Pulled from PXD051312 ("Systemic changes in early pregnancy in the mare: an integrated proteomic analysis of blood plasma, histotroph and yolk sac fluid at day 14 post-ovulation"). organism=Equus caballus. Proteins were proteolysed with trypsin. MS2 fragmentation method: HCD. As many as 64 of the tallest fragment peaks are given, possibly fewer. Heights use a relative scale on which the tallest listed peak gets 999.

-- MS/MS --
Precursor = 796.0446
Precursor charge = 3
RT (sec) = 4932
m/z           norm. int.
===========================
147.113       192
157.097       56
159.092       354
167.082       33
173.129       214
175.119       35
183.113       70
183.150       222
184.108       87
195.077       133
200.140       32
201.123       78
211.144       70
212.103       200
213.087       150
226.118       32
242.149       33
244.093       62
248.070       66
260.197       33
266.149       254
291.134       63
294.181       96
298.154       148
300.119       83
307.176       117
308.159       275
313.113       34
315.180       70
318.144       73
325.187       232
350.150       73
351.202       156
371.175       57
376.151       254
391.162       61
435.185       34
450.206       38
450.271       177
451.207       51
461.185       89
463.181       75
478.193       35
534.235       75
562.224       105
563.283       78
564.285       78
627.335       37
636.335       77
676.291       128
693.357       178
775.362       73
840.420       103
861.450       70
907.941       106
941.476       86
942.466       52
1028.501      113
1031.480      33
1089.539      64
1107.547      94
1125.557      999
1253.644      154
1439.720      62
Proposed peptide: NPIC(cam)SPDYWKPSTFGGEVGFK (confidence 0.99)
Modified residues: carbamidomethylation on C4 | Chemical formula: C110H156N26O32S | Precursor mass error: +0.8 ppm | Share of listed intensity explained: 73% | Bond coverage: 15 of 20 | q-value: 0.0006 | Peptide ends: one end was not made by the enzyme | Order taken from the database: N1-P2, C4-S5, P6-Y8, G16-E17
Assigned peaks: 147.11 = y1, 294.18 = y2, 351.20 = y3, 450.27 = y4, 636.34 = y6, 693.36 = y7, 840.42 = y8, 941.48 = y9, 1028.50 = y10, 1125.56 = y11, 563.28 = y11^2, 1253.64 = y12, 627.34 = y12^2, 1439.72 = y13, 907.94 = y16^2, 1031.48 = y18^2, 212.10 = b2, 325.19 = b3, 1107.55 = y11-H2O, 195.08 = b2-NH3, 307.18 = b3-H2O, 308.16 = b3-NH3, 184.11 = a2, 157.10 = VG internal, 183.15 = PI-CO internal, 211.14 = PI internal, 213.09 = PD internal, 244.09 = GGE internal, 248.07 = C(cam)S internal, 300.12 = SPD internal, 315.18 = WK internal, 350.15 = YW internal, 371.18 = PIC(cam) internal, 376.15 = PDY internal, 391.16 = FGGE internal, 463.18 = SPDY internal, 159.09 = imm W